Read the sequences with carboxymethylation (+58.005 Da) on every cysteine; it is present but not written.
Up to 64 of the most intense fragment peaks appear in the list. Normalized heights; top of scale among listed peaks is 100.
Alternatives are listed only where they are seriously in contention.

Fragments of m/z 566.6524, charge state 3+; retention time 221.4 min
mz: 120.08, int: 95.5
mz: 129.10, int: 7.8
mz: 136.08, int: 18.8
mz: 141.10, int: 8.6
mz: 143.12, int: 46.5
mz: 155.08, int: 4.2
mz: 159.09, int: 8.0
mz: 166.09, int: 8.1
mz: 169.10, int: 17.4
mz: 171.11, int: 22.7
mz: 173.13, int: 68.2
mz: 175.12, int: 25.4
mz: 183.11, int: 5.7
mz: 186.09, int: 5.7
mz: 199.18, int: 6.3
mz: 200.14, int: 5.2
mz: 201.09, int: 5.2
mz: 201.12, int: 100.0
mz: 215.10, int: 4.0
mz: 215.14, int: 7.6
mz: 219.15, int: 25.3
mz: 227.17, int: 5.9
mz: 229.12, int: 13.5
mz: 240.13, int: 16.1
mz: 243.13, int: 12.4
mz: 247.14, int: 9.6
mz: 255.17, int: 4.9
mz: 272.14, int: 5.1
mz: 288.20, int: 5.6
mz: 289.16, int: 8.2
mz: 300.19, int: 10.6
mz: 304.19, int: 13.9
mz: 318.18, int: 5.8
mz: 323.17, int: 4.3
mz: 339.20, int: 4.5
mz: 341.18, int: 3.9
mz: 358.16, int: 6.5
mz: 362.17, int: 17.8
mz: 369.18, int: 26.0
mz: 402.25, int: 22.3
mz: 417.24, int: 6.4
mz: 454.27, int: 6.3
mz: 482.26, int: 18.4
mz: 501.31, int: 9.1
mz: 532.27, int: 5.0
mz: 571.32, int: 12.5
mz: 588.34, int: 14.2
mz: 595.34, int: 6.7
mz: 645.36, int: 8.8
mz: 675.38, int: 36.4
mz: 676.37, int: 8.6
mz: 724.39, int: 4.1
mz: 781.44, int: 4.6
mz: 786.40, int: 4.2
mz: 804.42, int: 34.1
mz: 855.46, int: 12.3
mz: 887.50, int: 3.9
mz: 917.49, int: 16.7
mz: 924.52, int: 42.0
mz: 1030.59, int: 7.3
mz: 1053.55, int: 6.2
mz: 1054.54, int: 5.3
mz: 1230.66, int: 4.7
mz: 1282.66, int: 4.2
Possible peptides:
1) SLVPAAELLESSVINR - 0.99
Modified residues: none | Molecular formula: C74H128N20O25 | Calculated mass: 1696.9359 Da | Precursor mass error: -0.3 ppm | Share of listed intensity explained: 47% | Bond coverage: 12 of 15 | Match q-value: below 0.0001 | Source protein: Plectin (PLEC, A0A5F4WBT7)
Ions assigned: 173.13 (a2), 175.12 (y1), 183.11 (b2-H2O), 201.12 (b2), 240.13 (int PAA), 272.14 (y2-NH3), 289.16 (y2), 300.19 (b3), 339.20 (int VPAA), 369.18 (int PAAE), 402.25 (y3), 482.26 (int PAAEL), 501.31 (y4), 571.32 (y5-NH3), 588.34 (y5), 595.34 (int PAAELL), 675.38 (y6), 781.44 (b8), 786.40 (y7-H2O), 804.42 (y7), 917.49 (y8), 1030.59 (y9), 1230.66 (y11)

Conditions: The study covers Callithrix jacchus and Mus musculus. Peptides were generated by digestion with trypsin. MS/MS on Q Exactive HF-X, fragmentation by HCD.